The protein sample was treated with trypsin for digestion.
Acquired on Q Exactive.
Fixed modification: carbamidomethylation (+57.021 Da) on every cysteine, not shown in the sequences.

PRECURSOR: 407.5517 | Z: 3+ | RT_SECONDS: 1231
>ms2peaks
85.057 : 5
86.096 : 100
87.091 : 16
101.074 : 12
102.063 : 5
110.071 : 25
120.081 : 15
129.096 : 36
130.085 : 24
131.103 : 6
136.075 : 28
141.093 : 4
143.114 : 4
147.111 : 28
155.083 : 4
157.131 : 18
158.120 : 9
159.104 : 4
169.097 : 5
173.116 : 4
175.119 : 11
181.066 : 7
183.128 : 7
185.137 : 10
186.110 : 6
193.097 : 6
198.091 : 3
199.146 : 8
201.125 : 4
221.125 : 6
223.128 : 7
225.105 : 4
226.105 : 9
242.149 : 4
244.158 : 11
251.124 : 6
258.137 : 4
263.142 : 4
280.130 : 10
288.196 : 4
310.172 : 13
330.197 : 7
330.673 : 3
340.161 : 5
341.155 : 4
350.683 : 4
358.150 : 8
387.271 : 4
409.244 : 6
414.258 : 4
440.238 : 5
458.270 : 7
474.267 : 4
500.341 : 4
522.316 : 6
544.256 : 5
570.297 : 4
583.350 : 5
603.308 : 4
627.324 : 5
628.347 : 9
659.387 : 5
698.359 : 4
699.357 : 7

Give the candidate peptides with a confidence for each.
QNVGYHIVYK [0.95]

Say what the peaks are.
{"147.111": "y1", "310.172": "y2", "409.244": "y3", "659.387": "y5", "330.197": "y5^2", "440.238": "y7^2", "130.085": "y1-NH3", "544.256": "b5-H2O", "341.155": "b6-H2O^2", "358.150": "GYH internal", "86.096": "immonium L/I", "110.071": "immonium H", "136.075": "immonium Y"}